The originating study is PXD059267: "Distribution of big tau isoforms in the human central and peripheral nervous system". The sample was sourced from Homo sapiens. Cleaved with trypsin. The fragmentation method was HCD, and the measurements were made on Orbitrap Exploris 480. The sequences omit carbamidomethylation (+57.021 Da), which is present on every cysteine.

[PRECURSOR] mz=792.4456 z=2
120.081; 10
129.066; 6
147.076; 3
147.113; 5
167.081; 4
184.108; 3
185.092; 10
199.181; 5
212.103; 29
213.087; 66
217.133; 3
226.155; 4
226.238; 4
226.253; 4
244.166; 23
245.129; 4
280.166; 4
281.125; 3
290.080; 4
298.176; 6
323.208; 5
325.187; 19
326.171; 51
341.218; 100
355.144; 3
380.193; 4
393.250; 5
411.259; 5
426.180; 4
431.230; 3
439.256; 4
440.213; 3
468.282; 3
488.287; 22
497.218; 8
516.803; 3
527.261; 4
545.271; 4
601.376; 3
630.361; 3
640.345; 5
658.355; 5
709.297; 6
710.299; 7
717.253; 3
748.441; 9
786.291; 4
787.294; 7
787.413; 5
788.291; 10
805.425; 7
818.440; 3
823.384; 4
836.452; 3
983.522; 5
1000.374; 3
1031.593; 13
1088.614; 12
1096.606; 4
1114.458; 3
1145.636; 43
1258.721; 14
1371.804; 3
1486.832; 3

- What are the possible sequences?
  {"PDLLGGPSVFIFPPK": "near certain"}

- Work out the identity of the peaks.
  147.113: y1, 244.166: y2, 341.218: y3, 488.287: y4, 601.376: y5, 748.441: y6, 1031.593: y9, 1088.614: y10, 1145.636: y11, 1258.721: y12, 1371.804: y13, 1486.832: y14, 213.087: b2, 326.171: b3, 439.256: b4, 836.452: b9, 983.522: b10, 1096.606: b11, 226.155: y2-H2O, 323.208: y3-H2O, 818.440: b9-H2O, 185.092: a2, 298.176: a3, 411.259: a4, 212.103: int. GGP, 217.133: int. FP-CO, 245.129: int. FP, 325.187: int. LGGP, 431.230: int. PSVF, 120.081: F immonium